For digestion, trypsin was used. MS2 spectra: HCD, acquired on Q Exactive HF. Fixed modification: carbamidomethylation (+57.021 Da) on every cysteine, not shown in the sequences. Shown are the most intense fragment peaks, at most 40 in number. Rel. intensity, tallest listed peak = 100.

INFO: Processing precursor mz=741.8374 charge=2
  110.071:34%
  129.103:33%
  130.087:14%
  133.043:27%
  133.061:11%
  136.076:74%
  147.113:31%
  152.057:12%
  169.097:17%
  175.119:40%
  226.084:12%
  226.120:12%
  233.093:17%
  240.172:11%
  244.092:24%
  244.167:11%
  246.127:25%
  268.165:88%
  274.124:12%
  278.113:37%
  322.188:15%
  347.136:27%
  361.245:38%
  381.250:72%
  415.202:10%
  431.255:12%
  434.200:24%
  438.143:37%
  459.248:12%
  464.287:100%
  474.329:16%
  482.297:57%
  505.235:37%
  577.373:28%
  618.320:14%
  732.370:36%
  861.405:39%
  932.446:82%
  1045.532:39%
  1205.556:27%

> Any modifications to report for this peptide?
No modifications to list.

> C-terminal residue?
Arginine (R).

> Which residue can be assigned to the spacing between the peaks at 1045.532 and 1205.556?
For a gap of 160.024, the match is cysteine (C) with carbamidomethylation, with residue mass 160.031.

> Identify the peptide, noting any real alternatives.
YNCLAENIAGSDR
Confidence: high, 99%
Could also be: none

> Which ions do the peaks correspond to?
- 133.043: immonium C(cam)
- 136.076: immonium Y
- 175.119: y1
- 278.113: b2
- 434.200: y4
- 438.143: b3
- 505.235: y5
- 618.320: y6
- 861.405: y8
- 932.446: y9
- 1045.532: y10
- 1205.556: y11

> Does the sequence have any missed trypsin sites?
Missed cleavages: none.

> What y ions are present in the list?
y1, y4, y5, y6, y8, y9, y10 and y11.

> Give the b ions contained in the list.
b2 and b3.